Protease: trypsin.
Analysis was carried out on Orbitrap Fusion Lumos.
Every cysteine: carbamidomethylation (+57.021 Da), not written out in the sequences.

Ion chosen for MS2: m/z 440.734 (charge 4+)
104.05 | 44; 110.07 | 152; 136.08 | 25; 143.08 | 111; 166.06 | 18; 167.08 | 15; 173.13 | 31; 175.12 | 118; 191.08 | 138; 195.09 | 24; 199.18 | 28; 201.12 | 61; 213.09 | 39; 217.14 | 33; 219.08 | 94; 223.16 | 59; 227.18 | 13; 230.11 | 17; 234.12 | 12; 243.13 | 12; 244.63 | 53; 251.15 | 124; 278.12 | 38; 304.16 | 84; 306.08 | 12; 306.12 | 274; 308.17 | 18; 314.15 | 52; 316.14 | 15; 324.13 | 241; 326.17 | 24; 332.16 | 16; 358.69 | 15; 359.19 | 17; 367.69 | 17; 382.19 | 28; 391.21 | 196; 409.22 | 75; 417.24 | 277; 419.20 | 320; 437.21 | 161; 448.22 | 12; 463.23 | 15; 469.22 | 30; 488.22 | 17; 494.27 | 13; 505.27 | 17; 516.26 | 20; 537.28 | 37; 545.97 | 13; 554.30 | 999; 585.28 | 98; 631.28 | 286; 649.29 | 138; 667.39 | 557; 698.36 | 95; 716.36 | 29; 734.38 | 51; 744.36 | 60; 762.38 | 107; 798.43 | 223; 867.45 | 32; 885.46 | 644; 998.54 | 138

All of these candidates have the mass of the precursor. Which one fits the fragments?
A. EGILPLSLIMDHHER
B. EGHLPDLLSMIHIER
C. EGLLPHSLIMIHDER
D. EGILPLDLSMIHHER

Result: B, EGHLPDLLSMIHIER.

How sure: 0.99
Assigned peaks: 554.30 is y4, 885.46 is y7, 667.39 is y5, 419.20 is b4-H2O, 631.28 is b6-H2O, 417.24 is y3, 306.12 is b3-H2O, 324.13 is b3, 798.43 is y6, 391.21 is y6-NH3 2+, 437.21 is b4, 110.07 is imm H, 649.29 is b6, 998.54 is y8, 191.08 is internal-SM-CO, 251.15 is internal-HL, 175.12 is y1, 762.38 is b7, 219.08 is internal-SM, 304.16 is y2, 409.22 is a4, 201.12 is internal-LS, 744.36 is b7-H2O, 223.16 is internal-HL-CO, 314.15 is internal-LSM-H2O, 734.38 is a7, 104.05 is imm M, 213.09 is internal-PD, 537.28 is y4-NH3, 867.45 is y7-H2O, 173.13 is internal-LS-CO, 469.22 is internal-SMIH, 199.18 is internal-LL-CO, 382.19 is internal-MIH, 326.17 is internal-LPD, 195.09 is internal-GH, 516.26 is b5-H2O, 308.17 is internal-GHL, 332.16 is internal-LSM, 463.23 is internal-HLPD, 316.14 is b6-H2O 2+, 227.18 is internal-LL, 243.13 is internal-IE